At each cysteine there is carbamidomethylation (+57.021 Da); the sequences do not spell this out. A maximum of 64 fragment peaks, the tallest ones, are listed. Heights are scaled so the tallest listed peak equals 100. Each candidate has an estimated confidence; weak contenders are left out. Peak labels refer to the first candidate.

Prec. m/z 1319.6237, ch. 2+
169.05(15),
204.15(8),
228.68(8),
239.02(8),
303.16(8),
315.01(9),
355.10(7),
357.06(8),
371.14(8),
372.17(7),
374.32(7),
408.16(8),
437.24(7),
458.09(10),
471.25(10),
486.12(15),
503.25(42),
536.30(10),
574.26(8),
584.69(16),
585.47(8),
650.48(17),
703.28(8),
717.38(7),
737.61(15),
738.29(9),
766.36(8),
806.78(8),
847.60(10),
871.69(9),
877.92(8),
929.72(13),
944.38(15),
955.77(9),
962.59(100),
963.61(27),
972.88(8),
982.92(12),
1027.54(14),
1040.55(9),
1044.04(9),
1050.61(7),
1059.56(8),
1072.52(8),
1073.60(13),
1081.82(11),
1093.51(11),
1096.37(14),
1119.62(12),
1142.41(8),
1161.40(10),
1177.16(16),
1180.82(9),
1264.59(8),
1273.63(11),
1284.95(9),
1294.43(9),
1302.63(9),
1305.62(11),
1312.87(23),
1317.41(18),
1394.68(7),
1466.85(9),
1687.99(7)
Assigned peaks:
962.59  y8
503.25  b4 or y4
963.61  y8 iso1
650.48  y5
486.12  b4-NH3
737.61  y6
1073.60  y9-NH3
847.60  b7 or y7-H2O
357.06  b3-NH3
574.26  a5
1059.56  y18-H2O^2
371.14  y3-NH3
374.32  b3
Rank 1: MNQEVMNLFNQQAQPQSFDQIK (90%)
Chemical formula: C113H176N32O37S2; Precursor mass error: +0.5 ppm; Share of listed intensity explained: 35%; Backbone bonds with an ion: 4 of 21; Protein: DNA-directed RNA polymerase subunit beta' (rpoC, A9W8N9); Residues: 1-22; Organism: Methylorubrum extorquens; Neutral mass: 2637.233 Da; Residues whose order the peaks leave open: M1-Q3, E4-Q14, P15-Q16, F18-K22

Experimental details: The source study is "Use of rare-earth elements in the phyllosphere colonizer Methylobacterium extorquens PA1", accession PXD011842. The material is from Methylorubrum extorquens PA1. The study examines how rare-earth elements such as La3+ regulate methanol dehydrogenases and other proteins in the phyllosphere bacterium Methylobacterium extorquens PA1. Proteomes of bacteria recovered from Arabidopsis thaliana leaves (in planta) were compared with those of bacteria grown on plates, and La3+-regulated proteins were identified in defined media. Sample details: strain: PA1; material: bacterial cells; setting: in planta (Arabidopsis thaliana phyllosphere). The proteins were cleaved with trypsin. The peptide ions were fragmented by HCD; the mass spectrometer was Orbitrap Fusion. Fragment tolerance: 0.5 m/z.